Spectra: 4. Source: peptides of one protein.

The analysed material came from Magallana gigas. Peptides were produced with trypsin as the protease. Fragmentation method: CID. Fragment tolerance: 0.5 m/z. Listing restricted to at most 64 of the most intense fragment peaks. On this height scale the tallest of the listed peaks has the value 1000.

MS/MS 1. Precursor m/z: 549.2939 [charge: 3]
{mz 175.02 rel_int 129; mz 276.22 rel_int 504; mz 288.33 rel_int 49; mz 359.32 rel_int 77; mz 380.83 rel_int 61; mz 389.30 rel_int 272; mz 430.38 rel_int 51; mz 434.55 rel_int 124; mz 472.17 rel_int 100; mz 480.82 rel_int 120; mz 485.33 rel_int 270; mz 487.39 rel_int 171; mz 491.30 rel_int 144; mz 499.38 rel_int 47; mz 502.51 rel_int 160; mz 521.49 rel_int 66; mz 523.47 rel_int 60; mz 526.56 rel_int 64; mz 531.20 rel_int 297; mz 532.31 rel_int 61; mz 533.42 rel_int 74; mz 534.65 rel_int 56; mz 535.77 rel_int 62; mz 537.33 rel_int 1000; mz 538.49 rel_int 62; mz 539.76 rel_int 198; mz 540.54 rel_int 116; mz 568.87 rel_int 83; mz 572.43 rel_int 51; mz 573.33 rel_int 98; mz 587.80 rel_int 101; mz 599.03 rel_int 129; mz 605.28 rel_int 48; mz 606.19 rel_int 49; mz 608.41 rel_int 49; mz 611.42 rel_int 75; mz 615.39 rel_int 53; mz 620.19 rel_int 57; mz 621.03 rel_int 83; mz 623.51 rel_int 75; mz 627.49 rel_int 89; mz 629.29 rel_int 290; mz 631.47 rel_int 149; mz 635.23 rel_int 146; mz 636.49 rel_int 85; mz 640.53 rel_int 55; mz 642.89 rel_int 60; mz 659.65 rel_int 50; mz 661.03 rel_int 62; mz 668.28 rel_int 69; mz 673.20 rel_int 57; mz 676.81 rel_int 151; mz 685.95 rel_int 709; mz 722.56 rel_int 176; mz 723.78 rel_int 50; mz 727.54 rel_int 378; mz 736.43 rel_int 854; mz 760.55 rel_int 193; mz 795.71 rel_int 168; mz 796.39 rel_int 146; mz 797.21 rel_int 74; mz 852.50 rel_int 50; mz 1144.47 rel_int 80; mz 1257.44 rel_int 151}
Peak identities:
y2+: 276.22
y3+: 389.30
y4+: 502.51
y5+: 631.47
y6+: 760.55
y6++: 380.83
y7++: 430.38
y8++: 480.82
y9++: 537.33
y10++: 587.80
b5+: 472.17
b6+: 573.33
b11+: 1144.47
b12+: 1257.44
b12++: 629.29
b13++: 685.95
y4-NH3+: 485.33
b7-H2O+: 668.28
b10-H2O++: 499.38
b13-H2O++: 676.81
b2+ or y1+: 175.02
b14-H2O++ or y13-H2O++: 727.54
y13++ or b14++: 736.43
Suggested sequence: SSPAETLTVEEILTR, probability 99%

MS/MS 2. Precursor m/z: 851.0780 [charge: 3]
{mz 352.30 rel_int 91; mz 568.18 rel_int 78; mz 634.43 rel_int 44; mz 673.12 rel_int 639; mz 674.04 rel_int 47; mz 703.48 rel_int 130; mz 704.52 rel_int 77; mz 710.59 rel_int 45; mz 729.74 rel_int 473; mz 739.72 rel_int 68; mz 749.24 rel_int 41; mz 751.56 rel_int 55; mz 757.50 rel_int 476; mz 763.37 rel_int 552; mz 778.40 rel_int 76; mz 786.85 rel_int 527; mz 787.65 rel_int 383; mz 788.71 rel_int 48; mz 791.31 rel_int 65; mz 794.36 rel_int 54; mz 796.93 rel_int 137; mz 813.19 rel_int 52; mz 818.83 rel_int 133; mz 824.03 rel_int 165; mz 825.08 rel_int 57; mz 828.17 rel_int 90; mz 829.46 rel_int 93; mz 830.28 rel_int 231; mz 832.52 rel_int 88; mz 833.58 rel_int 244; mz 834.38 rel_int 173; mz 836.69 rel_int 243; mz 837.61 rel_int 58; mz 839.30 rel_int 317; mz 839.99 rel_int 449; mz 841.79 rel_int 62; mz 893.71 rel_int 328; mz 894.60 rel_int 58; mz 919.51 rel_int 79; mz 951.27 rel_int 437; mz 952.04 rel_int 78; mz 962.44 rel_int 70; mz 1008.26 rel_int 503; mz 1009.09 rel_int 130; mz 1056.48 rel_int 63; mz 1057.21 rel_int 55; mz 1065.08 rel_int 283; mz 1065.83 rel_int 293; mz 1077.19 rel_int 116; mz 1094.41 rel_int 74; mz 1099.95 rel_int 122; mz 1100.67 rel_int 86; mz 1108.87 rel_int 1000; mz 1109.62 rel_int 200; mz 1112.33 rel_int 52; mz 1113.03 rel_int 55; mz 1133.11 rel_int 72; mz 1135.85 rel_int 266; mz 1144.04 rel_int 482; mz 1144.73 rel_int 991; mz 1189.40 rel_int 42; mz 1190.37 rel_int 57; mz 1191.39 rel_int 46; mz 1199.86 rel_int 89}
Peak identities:
y6+: 703.48
y6++: 352.30
y7+: 832.52
y8+: 919.51
y12++: 673.12
y13++: 729.74
y14++: 786.85
y15++: 836.69
y16++: 893.71
y17++: 951.27
y18++: 1008.26
y19++: 1065.08
y20++: 1108.87
y21++: 1144.04
y21+++: 763.37
y22+++: 796.93
b10+: 1094.41
b7-NH3+: 749.24
b9-NH3+: 962.44
y6+ isotope: 704.52
Suggested sequence: YTASNNDNVDLPLSQSEPVM[Oxidation]GKR, probability 99%

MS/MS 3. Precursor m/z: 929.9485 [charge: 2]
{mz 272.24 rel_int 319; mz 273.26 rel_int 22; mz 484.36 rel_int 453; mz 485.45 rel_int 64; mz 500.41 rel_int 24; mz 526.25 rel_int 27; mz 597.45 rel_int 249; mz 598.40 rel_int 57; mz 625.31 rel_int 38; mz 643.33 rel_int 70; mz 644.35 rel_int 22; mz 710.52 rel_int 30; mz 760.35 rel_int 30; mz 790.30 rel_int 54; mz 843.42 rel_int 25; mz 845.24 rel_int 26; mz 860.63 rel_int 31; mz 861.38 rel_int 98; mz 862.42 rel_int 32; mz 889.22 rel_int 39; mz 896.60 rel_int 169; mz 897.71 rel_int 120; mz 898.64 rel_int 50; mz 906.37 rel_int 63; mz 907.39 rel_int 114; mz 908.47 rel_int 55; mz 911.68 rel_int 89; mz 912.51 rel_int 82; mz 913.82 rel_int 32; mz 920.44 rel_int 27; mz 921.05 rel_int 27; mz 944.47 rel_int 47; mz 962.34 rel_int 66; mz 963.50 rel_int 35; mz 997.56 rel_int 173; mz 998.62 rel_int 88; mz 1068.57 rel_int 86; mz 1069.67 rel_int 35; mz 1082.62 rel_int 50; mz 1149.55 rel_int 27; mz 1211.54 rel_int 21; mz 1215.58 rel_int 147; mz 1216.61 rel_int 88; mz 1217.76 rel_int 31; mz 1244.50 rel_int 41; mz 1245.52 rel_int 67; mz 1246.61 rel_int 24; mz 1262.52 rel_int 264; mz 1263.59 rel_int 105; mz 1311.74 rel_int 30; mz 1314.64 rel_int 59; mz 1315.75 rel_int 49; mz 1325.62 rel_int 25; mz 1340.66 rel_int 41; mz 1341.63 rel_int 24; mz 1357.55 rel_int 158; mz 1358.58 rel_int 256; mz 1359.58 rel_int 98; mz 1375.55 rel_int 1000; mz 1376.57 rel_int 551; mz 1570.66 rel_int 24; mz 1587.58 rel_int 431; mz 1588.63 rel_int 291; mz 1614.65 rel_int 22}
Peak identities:
y2+: 272.24
y4+: 484.36
y5+: 597.45
y6+: 710.52
y9+: 1082.62
y10+: 1211.54
y11+: 1325.62
b10+: 1149.55
b11+: 1262.52
b12+: 1375.55
b14+: 1587.58
b7-NH3+: 760.35
b8-H2O+: 906.37
b8-NH3+: 907.39
b11-H2O+: 1244.50
b11-NH3+: 1245.52
b12-H2O+: 1357.55
b12-NH3+: 1358.58
b14-NH3+: 1570.66
precursor-H2O++: 921.05
y4+ isotope: 485.45
y5+ isotope: 598.40
b8-NH3+ isotope: 908.47
b11-NH3+ isotope: 1246.61
b11+ isotope: 1263.59
b12-NH3+ isotope: 1359.58
b12+ isotope: 1376.57
b14+ isotope: 1588.63
Suggested sequence: GLSFENEM[Oxidation]PQLIPDPR, probability 99%

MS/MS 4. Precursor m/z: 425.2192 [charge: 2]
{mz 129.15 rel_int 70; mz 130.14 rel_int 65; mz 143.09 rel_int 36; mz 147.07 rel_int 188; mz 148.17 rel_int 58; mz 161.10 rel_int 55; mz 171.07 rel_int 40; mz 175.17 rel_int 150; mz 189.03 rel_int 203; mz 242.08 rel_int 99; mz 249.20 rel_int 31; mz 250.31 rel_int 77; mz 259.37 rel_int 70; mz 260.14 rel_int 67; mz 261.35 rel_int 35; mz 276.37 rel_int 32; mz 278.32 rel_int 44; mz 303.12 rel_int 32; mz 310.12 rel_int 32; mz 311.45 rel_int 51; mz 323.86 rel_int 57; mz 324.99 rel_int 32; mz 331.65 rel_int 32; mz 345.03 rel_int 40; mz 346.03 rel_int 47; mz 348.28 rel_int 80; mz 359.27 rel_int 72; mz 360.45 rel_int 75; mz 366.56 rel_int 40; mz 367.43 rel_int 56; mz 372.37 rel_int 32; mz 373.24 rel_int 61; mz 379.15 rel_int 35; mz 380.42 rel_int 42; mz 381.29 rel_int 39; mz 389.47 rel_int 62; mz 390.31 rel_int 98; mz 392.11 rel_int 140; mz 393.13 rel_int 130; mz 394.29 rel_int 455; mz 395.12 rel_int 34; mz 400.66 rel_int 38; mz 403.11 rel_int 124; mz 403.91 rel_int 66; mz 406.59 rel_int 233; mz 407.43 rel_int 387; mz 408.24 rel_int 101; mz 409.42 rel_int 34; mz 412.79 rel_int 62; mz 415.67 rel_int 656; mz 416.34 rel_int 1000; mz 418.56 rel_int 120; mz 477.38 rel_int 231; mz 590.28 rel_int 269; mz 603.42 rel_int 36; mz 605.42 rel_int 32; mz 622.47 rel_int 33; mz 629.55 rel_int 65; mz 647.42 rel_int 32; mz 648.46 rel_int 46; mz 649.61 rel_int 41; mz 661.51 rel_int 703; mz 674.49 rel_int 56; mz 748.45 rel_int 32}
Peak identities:
y1+: 147.07
y3+: 348.28
y4+: 477.38
y5+: 590.28
y6+: 661.51
y7+: 748.45
b2+: 189.03
b4+: 373.24
y1-H2O+: 129.15
b2-H2O+: 171.07
b3-H2O+: 242.08
a2+: 161.10
precursor-H2O++: 416.34
Suggested sequence: TSAIENSK, probability 98%

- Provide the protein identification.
  Fibropellin-1 (A0A8W8JHD7).